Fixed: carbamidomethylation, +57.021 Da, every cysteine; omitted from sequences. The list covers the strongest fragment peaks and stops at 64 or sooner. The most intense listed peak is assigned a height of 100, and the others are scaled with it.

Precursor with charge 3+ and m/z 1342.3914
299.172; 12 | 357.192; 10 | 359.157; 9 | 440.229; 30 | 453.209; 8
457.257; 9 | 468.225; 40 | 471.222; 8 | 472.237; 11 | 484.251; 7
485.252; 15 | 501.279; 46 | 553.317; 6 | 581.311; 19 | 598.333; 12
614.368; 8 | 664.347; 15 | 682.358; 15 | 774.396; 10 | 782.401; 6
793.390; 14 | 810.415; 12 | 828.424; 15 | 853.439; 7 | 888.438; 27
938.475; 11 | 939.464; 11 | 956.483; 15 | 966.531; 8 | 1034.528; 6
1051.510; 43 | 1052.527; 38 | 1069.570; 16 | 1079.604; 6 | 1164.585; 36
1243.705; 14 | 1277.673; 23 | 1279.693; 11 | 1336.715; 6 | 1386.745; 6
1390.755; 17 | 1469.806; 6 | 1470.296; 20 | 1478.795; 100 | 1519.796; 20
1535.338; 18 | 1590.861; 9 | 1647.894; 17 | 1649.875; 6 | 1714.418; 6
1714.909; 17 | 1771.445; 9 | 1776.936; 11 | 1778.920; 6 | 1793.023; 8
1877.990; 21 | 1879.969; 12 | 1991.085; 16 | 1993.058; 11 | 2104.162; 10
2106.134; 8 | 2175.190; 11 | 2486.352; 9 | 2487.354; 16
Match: QIGWLTEQLPSGGTAPTLALLTEKELLLYNCLPQTR, probability 0.99
Elemental formula: C181H294N46O55S | Calculated mass: 4024.1343 Da | Precursor error: +4.5 ppm | Share of listed intensity explained: 76% | Cleavages seen: 23 of 35 | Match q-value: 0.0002 | Neutral mass: 4024.152 Da | Order not fixed by the main ion series: Q1-G3, T6-E7, P10-S11, G12-A15, P16-L18, P33-R36
Peak labels:
299.172; 12 (b(3)) | 357.192; 10 (internal IGW) | 359.157; 9 (internal TEQ) | 440.229; 30 (?) | 453.209; 8 (?)
457.257; 9 (a(4)) | 468.225; 40 (b(4)-NH3) | 471.222; 8 (internal PSGGTA) | 472.237; 11 (?) | 484.251; 7 (y(4)-NH3)
485.252; 15 (b(4)) | 501.279; 46 (y(4)) | 553.317; 6 (?) | 581.311; 19 (b(5)-NH3) | 598.333; 12 (b(5))
614.368; 8 (y(5)) | 664.347; 15 (?) | 682.358; 15 (b(6)-NH3) | 774.396; 10 (y(6)) | 782.401; 6 (?)
793.390; 14 (?) | 810.415; 12 (b(7)-H2O) | 828.424; 15 (b(7)) | 853.439; 7 (?) | 888.438; 27 (y(7))
938.475; 11 (b(8)-H2O) | 939.464; 11 (b(8)-NH3) | 956.483; 15 (b(8)) | 966.531; 8 (?) | 1034.528; 6 (?)
1051.510; 43 (y(8)) | 1052.527; 38 (?) | 1069.570; 16 (b(9)) | 1079.604; 6 (?) | 1164.585; 36 (y(9))
1243.705; 14 (?) | 1277.673; 23 (y(10)) | 1279.693; 11 (?) | 1336.715; 6 (precursor-NH3³⁺) | 1386.745; 6 (y(25)²⁺)
1390.755; 17 (y(11)) | 1469.806; 6 (y(27)-H2O²⁺) | 1470.296; 20 (y(27)-NH3²⁺) | 1478.795; 100 (y(27)²⁺) | 1519.796; 20 (y(12))
1535.338; 18 (y(28)²⁺) | 1590.861; 9 (y(29)-NH3²⁺) | 1647.894; 17 (y(13)) | 1649.875; 6 (?) | 1714.418; 6 (y(31)²⁺)
1714.909; 17 (y(31)²⁺ isotope) | 1771.445; 9 (?) | 1776.936; 11 (y(14)) | 1778.920; 6 (?) | 1793.023; 8 (?)
1877.990; 21 (y(15)) | 1879.969; 12 (?) | 1991.085; 16 (y(16)) | 1993.058; 11 (?) | 2104.162; 10 (y(17))
2106.134; 8 (?) | 2175.190; 11 (y(18)) | 2486.352; 9 (y(21)) | 2487.354; 16 (y(21) isotope)

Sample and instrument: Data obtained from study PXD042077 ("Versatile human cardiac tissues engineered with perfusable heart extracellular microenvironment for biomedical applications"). Derived from Sus scrofa domesticus. Recorded for this sample: material: decellularized heart extracellular matrix hydrogel. Peptides were generated by digestion with trypsin. Precursors were fragmented using HCD; instrument: Q Exactive HF.